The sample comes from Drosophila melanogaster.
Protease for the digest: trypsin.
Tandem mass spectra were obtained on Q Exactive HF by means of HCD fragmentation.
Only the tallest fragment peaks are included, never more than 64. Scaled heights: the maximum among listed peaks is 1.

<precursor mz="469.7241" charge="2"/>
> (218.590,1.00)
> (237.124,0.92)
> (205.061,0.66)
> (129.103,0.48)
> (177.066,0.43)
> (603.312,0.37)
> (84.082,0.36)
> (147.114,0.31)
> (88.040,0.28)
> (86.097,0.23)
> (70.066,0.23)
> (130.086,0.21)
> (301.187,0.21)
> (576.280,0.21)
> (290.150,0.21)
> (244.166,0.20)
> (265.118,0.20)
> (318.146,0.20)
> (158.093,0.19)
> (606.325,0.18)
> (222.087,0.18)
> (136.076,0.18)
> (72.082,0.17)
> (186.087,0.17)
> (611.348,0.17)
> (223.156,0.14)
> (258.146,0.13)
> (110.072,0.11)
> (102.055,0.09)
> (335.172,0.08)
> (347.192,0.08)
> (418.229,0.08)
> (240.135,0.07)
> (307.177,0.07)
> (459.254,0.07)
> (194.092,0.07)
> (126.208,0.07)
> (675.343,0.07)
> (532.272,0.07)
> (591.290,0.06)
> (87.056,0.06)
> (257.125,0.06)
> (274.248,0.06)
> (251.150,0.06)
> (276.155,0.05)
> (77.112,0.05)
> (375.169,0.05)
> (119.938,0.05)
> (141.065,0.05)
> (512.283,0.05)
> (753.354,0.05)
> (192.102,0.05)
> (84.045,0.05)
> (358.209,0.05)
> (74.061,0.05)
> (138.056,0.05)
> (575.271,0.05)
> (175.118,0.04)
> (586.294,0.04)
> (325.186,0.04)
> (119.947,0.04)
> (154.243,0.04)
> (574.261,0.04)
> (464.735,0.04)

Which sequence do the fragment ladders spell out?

In neutral form, the 2+ precursor at m/z 469.7241 has a mass of 937.434 Da.

y ladder from the C-terminus, baseline water + proton = 19.018:
y1 147.114: +128.096 = K
y2 244.166: +97.052 = P
y3 358.209: +114.043 = N
y4 459.254: +101.045 = T
y5 606.325: +147.071 = F
y6 753.354: +147.029 = M(+15.99)
Subtracting the last y ion from MH+: 185.09 = a gap (could be A + N, or G + Q, in either order)

Reading, N- to C-terminus: [185.09]M(ox)FTNPK (unresolved stretches are given as masses).

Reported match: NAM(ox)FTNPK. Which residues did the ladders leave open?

Gap 185.09 -> NA (185.080)
The whole peptide comes to 937.433 Da, against 937.434 measured.

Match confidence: 99%
Explained peaks: 70.066 = imm(P) | 74.061 = imm(T) | 84.082 = imm(K-NH3) | 87.056 = a1 | 129.103 = y1-H2O | 130.086 = y1-NH3 | 147.114 = y1 | 158.093 = a2 | 186.087 = b2 | 244.166 = y2 | 358.209 = y3 | 459.254 = y4 | 606.325 = y5 | 753.354 = y6